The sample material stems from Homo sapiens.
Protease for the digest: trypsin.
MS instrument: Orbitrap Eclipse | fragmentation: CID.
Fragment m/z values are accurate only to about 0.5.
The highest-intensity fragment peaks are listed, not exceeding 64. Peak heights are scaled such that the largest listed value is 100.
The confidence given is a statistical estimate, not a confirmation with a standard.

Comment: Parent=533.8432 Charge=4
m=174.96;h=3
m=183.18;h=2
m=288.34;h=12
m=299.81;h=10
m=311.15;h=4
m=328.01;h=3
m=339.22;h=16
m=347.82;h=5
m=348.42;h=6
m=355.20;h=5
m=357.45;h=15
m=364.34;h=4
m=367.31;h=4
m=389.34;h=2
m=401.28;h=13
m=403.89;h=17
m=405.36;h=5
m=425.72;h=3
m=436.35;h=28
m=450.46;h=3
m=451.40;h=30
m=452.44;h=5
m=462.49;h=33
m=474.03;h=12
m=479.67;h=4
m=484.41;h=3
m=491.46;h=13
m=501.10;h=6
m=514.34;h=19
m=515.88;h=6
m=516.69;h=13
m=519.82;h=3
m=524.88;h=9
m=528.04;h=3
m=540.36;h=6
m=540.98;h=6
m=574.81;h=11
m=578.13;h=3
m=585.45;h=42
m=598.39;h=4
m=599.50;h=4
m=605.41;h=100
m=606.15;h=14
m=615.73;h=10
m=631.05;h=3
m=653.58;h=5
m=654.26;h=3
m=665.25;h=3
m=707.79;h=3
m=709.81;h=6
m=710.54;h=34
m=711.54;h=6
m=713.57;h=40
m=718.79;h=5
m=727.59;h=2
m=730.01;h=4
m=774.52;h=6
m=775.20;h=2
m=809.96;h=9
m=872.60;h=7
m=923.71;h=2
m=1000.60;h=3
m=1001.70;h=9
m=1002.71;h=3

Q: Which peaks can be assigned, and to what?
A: 288.34 -> y2 +IR, 401.28 -> y3 +L, 514.34 -> y4 +I, 585.45 -> y5 +A, 713.57 -> y6 +Q, 357.45 -> y6²⁺, 923.71 -> y8 +PL, 462.49 -> y8²⁺, 491.46 -> b3²⁺ +[+304.2071]-K[+304.2071]LM, 605.41 -> b5²⁺ +VE, 710.54 -> b7²⁺ +PL, 774.52 -> b8²⁺ +Q, 809.96 -> b9²⁺ +A

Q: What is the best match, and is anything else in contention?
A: [+304.2071]-K[+304.2071]LMVEPLQAILIR
Certainty: 99%

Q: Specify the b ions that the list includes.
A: b3, b5, b7, b8 and b9.

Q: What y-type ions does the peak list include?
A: y2, y3, y4, y5, y6 and y8.